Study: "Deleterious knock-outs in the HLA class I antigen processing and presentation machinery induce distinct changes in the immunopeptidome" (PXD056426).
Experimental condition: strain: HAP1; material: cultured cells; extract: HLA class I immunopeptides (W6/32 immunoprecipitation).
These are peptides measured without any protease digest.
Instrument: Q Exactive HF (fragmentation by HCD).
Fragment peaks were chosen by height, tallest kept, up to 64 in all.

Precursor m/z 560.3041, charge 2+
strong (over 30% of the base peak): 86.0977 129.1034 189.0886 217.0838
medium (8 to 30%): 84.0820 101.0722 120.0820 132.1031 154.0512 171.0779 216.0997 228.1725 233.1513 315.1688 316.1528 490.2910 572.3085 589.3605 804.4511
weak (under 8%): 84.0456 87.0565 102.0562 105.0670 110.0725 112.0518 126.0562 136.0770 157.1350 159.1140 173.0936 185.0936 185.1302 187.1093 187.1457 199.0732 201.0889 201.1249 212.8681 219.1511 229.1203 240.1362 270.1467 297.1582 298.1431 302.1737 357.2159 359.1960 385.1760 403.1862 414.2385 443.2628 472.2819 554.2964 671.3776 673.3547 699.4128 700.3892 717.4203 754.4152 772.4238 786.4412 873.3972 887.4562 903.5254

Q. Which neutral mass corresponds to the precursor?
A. 1118.594 Da, which is the difference m/z − 1.00728 multiplied by 2.

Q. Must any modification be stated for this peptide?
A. None.

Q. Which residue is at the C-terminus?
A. Leucine or isoleucine, i.e. L/I.

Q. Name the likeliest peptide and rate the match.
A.
* SEVSQVKETL, confident, 99%

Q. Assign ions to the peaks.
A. [(84.05, "immonium E-H2O"), (84.08, "immonium K-NH3"), (86.10, "immonium L/I"), (101.07, "immonium Q"), (102.06, "immonium E"), (132.10, "y1"), (159.11, "internal VS-CO"), (187.11, "internal VS"), (189.09, "a2"), (199.07, "b2-H2O"), (201.12, "internal EV-CO"), (216.10, "internal SQ"), (217.08, "b2"), (228.17, "internal VK"), (229.12, "internal EV"), (233.15, "y2"), (297.16, "internal VSQ-H2O"), (298.14, "b3-H2O"), (315.17, "internal VSQ"), (316.15, "b3"), (357.22, "internal VKE"), (359.20, "internal KET"), (385.18, "b4-H2O"), (403.19, "b4"), (414.24, "internal VSQV"), (443.26, "y8-H2O 2+"), (472.28, "y4-H2O"), (490.29, "y4"), (589.36, "y5"), (699.41, "y6-H2O"), (700.39, "y6-NH3"), (717.42, "y6"), (786.44, "y7-H2O"), (804.45, "y7"), (887.46, "b8"), (903.53, "y8")]

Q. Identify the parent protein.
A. CAP-Gly domain-containing linker protein 1 (CLIP1, P30622), residues 840 to 849.

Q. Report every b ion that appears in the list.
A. b2, b3, b4 and b8.